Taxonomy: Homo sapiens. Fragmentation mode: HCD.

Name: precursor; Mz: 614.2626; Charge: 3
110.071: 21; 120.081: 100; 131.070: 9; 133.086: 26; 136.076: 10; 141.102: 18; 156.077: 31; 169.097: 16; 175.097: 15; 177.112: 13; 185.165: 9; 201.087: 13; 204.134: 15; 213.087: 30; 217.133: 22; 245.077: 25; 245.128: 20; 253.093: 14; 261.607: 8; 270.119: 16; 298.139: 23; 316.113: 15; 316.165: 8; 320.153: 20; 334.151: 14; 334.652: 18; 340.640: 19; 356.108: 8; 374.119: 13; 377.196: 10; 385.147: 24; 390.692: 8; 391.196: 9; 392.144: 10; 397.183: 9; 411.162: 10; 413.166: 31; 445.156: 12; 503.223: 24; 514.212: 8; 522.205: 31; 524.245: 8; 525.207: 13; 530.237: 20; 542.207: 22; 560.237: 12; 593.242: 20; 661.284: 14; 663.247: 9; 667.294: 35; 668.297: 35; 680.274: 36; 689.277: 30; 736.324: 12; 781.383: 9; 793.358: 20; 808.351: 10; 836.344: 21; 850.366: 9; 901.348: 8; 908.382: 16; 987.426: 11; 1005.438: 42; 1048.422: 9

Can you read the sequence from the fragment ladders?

Taking the precursor at m/z 614.2626 with its charge of 3+, we get a neutral mass of 1839.766 Da.

From the C-terminus, the y series, with water plus one proton (19.018) as its origin:
y1 156.077: +137.059 = H
y2 270.119: +114.042 = N
y3 385.147: +115.028 = a gap consistent with D
y4 522.205: +137.058 = H
y5 593.242: +71.037 = A
y6 680.274: +87.032 = S
y7 793.358: +113.084 = L/I
y8 908.382: +115.024 = D
y9 1005.438: +97.056 = P
Delta mass, final y ion to intact peptide (MH+): 835.34 = a gap, not read here

For the b series, read from the N-terminus and start from a proton (1.007):
b2 245.128: +244.121 = a gap (could be F + P, or L/I + M, in either order)
b3 316.165: +71.037 = A
b5 560.237: +244.072 = a gap (could be D + E, or M(+15.99) + P, in either order)
b6 689.277: +129.040 = E
b7 836.344: +147.067 = F
b9 1048.422: +212.078 = a gap (could be D + P, in either order)

From these steps alone: [244.121 Da]A[244.072 Da]EFPDLSAH[115.028 Da]NH. L = Leu or Ile.

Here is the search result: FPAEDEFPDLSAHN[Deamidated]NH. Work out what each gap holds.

- FP: calculated 244.121, observed 244.121
- ED: calculated 244.070, observed 244.072
- N[Deamidated]: calculated 115.027, observed 115.028
Calculated mass 1839.770 Da; observed 1839.766 Da.

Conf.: 0.95
Identified fragments:
| m/z | ion |
|---|---|
| 110.071 | immonium H |
| 120.081 | immonium F |
| 141.102 | internal PA-CO |
| 156.077 | y1 |
| 169.097 | internal PA |
| 201.087 | internal AE |
| 213.087 | internal PD |
| 217.133 | a2 |
| 245.077 | internal ED |
| 245.128 | b2 |
| 253.093 | y2-NH3 |
| 261.607 | y4++ |
| 270.119 | y2 |
| 298.139 | internal PAE |
| 316.113 | internal AED |
| 316.165 | b3 |
| 340.640 | y6++ |
| 356.108 | internal EDE-H2O |
| 374.119 | internal EDE |
| 385.147 | y3 |
| 392.144 | internal DEF |
| 397.183 | y7++ |
| 411.162 | internal SAHN[Deamidated] |
| 413.166 | internal PAED |
| 445.156 | internal AEDE |
| 503.223 | y9++ |
| 522.205 | y4 |
| 542.207 | internal PAEDE |
| 560.237 | b5 |
| 593.242 | y5 |
| 661.284 | a6 |
| 663.247 | y6-NH3 |
| 680.274 | y6 |
| 689.277 | b6 |
| 793.358 | y7 |
| 808.351 | a7 |
| 836.344 | b7 |
| 908.382 | y8 |
| 987.426 | y9-H2O |
| 1005.438 | y9 |
| 1048.422 | b9 |